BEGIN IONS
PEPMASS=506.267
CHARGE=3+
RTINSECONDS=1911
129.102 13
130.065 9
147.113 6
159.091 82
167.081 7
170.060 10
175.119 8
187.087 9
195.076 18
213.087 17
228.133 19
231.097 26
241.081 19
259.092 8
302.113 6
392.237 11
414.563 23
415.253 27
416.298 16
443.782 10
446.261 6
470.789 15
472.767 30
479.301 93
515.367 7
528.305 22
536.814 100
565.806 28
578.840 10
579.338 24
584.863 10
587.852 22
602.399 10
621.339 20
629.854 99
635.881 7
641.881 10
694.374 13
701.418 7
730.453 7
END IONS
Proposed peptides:
  EEWDARQSVIRK, confident
Modifications: none
Molecular formula: C65H105N21O21
Monoisotopic mass: 1515.7794 Da
Intensity explained: 65%
Bond coverage: 10 of 11
From protein: ADP-ribosylation factor-like protein 6-interacting protein 4 (Arl6ip4, Q9JM93)
Protein's organism: Mus musculus
Precursor neutral mass: 1515.779 Da
Identified fragments: y1-H2O = 129.102, y1 = 147.113, imm W = 159.091, a2 = 231.097, b2-H2O = 241.081, b2 = 259.092, WD internal = 302.113, y3 = 416.298, y7(2+) = 443.782, y8-NH3(2+) = 470.789, y8(2+) = 479.301, y4 = 515.367, y9-NH3(2+) = 528.305, y9(2+) = 536.814, y5 = 602.399, y10-NH3(2+) = 621.339, y10(2+) = 629.854, y11(2+) = 694.374, y6 = 730.453

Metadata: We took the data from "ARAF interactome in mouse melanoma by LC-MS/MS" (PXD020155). The specimen is from Mus musculus. Conditions of this sample: strain: NRAS-mutated mouse melanoma cells; material: cultured melanoma cells; medium: HAM F-12 with 10% fetal bovine serum; extract: anti-ARAF immunoprecipitation, on-bead tryptic digest. Protein cleavage by trypsin. Run on Q Exactive HF-X, fragmented with HCD.